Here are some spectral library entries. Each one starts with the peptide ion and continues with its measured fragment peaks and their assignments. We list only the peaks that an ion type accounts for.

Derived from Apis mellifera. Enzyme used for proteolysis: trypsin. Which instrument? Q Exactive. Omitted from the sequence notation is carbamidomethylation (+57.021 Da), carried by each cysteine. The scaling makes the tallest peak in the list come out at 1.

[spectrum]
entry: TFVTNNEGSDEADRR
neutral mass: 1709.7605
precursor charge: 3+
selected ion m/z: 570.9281
#M/Z|Int.|Ion
112.09|0.03|R-NH3 immonium
120.08|0.19|F immonium
173.13|0.03|int(VT-CO)
175.12|0.17|y1
183.11|0.01|int(VT-H2O)
201.12|0.03|int(VT)
216.10|0.05|int(TN)
221.13|1.00|a2
229.09|0.01|int(NN)
244.09|0.01|int(NE)
249.12|0.28|b2
314.19|0.04|y2-NH3
330.14|0.02|int(TNN)
331.22|0.27|y2
358.13|0.01|int(NNE)
372.18|0.15|y6-H2O++
459.18|0.01|int(TNNE)
508.72|0.01|y9-H2O++
517.28|0.01|y4
574.75|0.05|y10++
628.31|0.03|y5-H2O
629.30|0.03|y5-NH3
646.33|0.13|y5
673.29|0.01|y12-H2O++
673.78|0.06|y12-NH3++
722.82|0.04|y13-H2O++
744.33|0.03|y6-NH3
788.36|0.01|b7-H2O
845.37|0.01|b8-H2O
887.40|0.02|y8-H2O
888.38|0.09|y8-NH3
905.41|0.18|y8
1017.41|0.02|y9-NH3
1034.45|0.05|y9
1245.51|0.07|y11-NH3
1262.54|0.17|y11
1363.58|0.72|y12
1445.62|0.09|y13-NH3
1462.65|0.90|y13
Reliability: 0.99

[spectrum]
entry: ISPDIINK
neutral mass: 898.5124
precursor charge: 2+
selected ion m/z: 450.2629
#M/Z|Int.|Ion
129.10|1.00|y1-H2O
130.09|0.39|y1-NH3
147.11|0.63|y1
173.13|0.44|a2
201.12|0.26|b2
244.17|0.64|y4++
261.16|0.33|y2
350.21|0.25|y6++
374.24|0.17|y3
395.19|0.05|b4-H2O
413.20|0.19|b4
487.32|0.22|y4
602.34|0.32|y5
699.40|0.45|y6
786.43|0.14|y7
Reliability: 0.99

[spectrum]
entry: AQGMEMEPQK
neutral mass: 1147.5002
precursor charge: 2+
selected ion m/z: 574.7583
#M/Z|Int.|Ion
129.10|0.43|y1-H2O
130.09|0.27|y1-NH3
147.11|0.29|y1
183.08|0.24|b2-NH3
240.10|0.07|b3-NH3
257.12|0.16|b3
257.16|0.05|y2-H2O
258.15|0.13|y2-NH3
275.17|0.06|y2
318.11|0.10|int(GME)
354.21|0.05|y3-H2O
372.22|1.00|y3
483.25|0.19|y4-H2O
632.31|0.15|y5
743.34|0.08|y6-H2O
761.35|0.19|y6
892.40|0.07|y7
949.41|0.55|y8
1060.44|0.08|y9-NH3
Reliability: 0.99